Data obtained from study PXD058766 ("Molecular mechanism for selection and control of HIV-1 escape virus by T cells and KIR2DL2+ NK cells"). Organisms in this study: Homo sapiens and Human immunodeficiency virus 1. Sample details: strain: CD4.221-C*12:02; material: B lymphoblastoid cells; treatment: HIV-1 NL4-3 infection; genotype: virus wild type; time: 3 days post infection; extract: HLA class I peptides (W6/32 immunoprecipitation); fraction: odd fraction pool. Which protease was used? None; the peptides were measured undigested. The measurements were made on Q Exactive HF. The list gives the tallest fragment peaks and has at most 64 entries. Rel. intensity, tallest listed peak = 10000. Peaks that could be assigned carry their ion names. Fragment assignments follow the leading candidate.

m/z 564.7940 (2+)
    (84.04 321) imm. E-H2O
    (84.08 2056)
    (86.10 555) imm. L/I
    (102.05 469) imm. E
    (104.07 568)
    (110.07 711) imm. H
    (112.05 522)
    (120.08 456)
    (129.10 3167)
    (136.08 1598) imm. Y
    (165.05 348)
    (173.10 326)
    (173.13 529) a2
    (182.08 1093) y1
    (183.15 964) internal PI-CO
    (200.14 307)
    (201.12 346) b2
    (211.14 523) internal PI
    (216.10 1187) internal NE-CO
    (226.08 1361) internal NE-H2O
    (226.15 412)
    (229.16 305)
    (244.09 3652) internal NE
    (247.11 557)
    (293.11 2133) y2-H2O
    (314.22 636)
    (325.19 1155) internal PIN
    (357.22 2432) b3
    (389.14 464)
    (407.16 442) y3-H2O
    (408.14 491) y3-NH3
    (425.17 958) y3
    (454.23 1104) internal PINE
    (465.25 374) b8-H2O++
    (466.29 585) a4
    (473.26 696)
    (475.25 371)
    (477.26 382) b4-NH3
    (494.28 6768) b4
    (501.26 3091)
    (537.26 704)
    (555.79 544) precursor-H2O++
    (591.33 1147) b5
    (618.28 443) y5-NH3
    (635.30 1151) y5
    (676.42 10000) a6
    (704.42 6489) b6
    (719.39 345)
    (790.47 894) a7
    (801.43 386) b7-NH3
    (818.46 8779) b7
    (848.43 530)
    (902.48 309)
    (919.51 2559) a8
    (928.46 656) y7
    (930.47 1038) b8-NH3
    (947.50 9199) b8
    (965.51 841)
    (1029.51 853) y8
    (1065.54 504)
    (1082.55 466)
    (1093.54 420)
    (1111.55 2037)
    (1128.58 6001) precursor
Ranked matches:
  VTRHPINEY - 99%
Chemical formula: C50H77N15O15
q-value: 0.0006
Residues the ladder does not order: none